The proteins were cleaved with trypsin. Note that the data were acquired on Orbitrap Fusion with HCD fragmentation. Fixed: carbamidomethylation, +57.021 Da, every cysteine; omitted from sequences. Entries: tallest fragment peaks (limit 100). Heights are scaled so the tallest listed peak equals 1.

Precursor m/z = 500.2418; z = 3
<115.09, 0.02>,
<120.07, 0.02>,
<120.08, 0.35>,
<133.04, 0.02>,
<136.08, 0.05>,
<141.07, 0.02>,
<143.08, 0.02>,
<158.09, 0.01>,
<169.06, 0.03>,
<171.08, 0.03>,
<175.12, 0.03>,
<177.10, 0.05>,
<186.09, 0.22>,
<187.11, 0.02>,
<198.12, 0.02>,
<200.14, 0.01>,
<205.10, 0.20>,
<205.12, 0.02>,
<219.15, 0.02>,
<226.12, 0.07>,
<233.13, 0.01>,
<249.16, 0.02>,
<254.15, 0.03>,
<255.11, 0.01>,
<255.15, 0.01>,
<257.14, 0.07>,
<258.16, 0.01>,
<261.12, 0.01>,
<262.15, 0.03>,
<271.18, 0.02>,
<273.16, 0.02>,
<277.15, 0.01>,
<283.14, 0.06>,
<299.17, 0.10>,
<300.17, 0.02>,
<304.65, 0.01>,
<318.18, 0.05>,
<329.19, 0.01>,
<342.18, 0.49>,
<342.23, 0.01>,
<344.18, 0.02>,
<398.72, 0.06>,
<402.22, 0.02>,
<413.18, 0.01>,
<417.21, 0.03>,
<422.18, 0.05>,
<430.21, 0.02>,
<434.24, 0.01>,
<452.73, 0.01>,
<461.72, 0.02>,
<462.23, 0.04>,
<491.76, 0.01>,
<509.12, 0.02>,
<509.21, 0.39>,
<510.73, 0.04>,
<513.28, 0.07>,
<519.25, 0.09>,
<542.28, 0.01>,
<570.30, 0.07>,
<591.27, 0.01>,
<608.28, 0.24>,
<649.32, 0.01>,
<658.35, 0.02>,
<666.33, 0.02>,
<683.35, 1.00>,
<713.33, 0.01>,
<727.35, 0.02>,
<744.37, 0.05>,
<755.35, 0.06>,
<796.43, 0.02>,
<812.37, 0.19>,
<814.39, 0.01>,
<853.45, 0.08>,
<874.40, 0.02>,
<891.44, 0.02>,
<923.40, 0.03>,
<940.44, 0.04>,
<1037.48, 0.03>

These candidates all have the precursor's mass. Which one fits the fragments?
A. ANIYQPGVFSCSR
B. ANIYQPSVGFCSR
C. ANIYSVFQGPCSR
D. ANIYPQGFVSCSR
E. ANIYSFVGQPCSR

Select D (ANIYPQGFVSCSR).

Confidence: 99%
Peak identities: 120.08: imm F | 133.04: imm C(cam) | 136.08: imm Y | 158.09: a2 | 169.06: b2-NH3 | 175.12: y1 | 177.10: internal GF-CO | 186.09: b2 | 187.11: internal VS | 198.12: internal PQ-CO | 205.10: internal GF | 226.12: internal PQ | 233.13: internal YP-CO | 255.11: y4++ | 261.12: internal YP | 262.15: y2 | 271.18: a3 | 283.14: internal PQG | 299.17: b3 | 304.65: y5++ | 422.18: y3 | 430.21: internal PQGF | 434.24: a4 | 461.72: y8-H2O++ | 462.23: b4 | 509.21: y4 | 510.73: y9-NH3++ | 519.25: y9++ | 608.28: y5 | 727.35: b7-NH3 | 744.37: b7 | 755.35: y6 | 812.37: y7 | 874.40: b8-NH3 | 891.44: b8 | 923.40: y8-NH3 | 940.44: y8 | 1037.48: y9